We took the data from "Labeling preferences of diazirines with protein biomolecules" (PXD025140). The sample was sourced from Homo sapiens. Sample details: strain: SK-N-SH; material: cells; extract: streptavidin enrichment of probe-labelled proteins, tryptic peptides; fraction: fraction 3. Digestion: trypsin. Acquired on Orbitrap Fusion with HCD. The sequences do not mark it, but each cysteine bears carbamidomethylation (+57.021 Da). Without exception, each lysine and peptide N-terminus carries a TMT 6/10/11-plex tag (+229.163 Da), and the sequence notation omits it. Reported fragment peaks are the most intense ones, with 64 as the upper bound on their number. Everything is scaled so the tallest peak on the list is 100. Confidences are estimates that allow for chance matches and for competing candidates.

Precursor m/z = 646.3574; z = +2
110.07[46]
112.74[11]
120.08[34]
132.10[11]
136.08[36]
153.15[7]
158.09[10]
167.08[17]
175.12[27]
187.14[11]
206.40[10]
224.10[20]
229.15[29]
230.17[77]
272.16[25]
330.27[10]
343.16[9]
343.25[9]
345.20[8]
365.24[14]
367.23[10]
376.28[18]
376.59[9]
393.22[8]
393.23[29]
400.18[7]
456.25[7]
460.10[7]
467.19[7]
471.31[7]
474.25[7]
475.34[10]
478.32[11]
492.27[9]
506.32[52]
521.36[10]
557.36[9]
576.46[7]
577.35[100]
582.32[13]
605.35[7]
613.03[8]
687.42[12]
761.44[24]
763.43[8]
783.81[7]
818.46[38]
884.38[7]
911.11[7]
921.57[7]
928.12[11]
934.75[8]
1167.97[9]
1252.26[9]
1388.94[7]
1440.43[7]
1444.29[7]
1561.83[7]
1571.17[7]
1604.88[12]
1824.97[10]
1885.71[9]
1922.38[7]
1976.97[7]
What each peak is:
577.35: b3
230.17: whole tag
506.32: b2
818.46: b6
136.08: immonium Y
393.23: b1
272.16: y3-H2O
761.44: b5
365.24: a1
478.32: a2
132.10: y1
343.16: internal PSGT
456.25: y5-H2O
474.25: y5
Likeliest peptide: YLAPSGPSGTL (99%)
Modified residues: only the fixed ones | Molecular formula: C56[13C]4H95N12[15N]O18 | Monoisotopic mass: 1290.7023 Da | Share of listed intensity explained: 44% | Backbone bonds with an ion: 6 of 10 | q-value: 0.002 | Protein's organism: Homo sapiens | Peptide ends: one end was not made by the enzyme | Order not shown by the fragments: P4-S5, P7-T10